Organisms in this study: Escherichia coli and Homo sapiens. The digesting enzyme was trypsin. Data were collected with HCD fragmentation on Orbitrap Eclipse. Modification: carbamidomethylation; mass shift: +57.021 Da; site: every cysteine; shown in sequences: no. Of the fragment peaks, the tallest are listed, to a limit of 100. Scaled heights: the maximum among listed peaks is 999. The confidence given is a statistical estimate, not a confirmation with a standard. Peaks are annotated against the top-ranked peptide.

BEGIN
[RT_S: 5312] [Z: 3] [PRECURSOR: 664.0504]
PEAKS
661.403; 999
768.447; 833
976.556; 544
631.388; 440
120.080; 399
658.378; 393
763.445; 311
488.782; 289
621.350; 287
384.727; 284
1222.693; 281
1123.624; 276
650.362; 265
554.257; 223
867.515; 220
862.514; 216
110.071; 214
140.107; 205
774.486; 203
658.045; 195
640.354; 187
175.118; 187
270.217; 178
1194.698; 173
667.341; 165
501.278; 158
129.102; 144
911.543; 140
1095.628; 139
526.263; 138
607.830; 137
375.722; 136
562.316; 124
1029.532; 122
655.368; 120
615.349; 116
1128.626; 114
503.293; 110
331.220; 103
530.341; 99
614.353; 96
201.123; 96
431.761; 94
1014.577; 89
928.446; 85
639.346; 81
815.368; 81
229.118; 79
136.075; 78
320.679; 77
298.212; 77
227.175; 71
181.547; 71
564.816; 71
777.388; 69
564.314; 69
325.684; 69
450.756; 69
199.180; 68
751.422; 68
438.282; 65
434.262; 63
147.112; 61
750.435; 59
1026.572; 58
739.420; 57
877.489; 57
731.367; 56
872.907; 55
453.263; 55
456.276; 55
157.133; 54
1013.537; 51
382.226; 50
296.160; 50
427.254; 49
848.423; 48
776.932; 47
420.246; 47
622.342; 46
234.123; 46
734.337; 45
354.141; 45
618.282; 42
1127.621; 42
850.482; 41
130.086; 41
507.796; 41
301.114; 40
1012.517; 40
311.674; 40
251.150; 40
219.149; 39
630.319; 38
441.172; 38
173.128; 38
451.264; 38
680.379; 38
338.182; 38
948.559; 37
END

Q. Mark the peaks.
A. 110.071 -> imm(H), 120.080 -> imm(F), 129.102 -> y(1)-H2O, 130.086 -> y(1)-NH3, 147.112 -> y(1), 201.123 -> DI-CO internal, 229.118 -> DI internal, 325.684 -> b(6)++, 338.182 -> VHT internal, 375.722 -> y(6)-H2O++, 382.226 -> b(7)++, 384.727 -> y(6)++, 431.761 -> b(8)++, 434.262 -> y(7)++, 438.282 -> b(4), 488.782 -> b(9)++, 507.796 -> y(8)++, 530.341 -> y(4), 562.316 -> b(10)++, 564.816 -> y(9)++, 614.353 -> y(10)++, 631.388 -> y(5), 650.362 -> b(6), 658.045 -> parent-H2O+++, 658.378 -> parent-NH3+++, 680.379 -> b(12)++, 750.435 -> y(6)-H2O, 751.422 -> y(6)-NH3, 763.445 -> b(7), 768.447 -> y(6), 776.932 -> y(13)++, 850.482 -> y(7)-NH3, 862.514 -> b(8), 867.515 -> y(7), 948.559 -> a(9), 976.556 -> b(9), 1014.577 -> y(8), 1095.628 -> a(10), 1123.624 -> b(10), 1128.626 -> y(9), 1194.698 -> a(11), 1222.693 -> b(11)

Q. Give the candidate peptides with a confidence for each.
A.
1. APIRPDIVNFVHTNLRK, probability 99%

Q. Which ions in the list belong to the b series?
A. b4, b6, b7, b8, b9, b10, b11 and b12.

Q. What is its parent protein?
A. Large ribosomal subunit protein uL4 (RPL4, P36578, Homo sapiens), residues 30 to 46.

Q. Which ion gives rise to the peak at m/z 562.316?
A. The ion b(10)++ accounts for m/z 562.316: the first 10 residues (APIRPDIVNF), charge 2+.

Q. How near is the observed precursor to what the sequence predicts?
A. The expected m/z is 664.0497, making the error +1.1 ppm.